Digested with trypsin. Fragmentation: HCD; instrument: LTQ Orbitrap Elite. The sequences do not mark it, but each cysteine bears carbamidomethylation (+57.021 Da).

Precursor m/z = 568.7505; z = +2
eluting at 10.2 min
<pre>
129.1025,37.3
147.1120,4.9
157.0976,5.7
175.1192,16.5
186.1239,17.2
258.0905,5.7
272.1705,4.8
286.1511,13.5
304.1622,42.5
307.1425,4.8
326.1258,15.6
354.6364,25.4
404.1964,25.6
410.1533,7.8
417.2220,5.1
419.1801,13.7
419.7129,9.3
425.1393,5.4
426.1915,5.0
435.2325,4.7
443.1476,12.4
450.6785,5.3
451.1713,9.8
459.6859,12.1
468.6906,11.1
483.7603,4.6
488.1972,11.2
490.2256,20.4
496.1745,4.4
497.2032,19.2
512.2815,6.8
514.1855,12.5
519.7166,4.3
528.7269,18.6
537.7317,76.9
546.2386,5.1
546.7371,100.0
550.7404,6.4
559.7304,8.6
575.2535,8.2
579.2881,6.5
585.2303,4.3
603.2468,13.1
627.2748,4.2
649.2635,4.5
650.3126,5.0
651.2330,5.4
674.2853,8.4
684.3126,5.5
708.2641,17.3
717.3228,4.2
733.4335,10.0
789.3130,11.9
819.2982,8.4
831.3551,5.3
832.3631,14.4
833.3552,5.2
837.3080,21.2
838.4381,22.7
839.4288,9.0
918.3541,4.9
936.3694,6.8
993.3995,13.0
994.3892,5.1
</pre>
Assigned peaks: none made
Suggested sequence: no confident match
Neutral mass: 1135.486 Da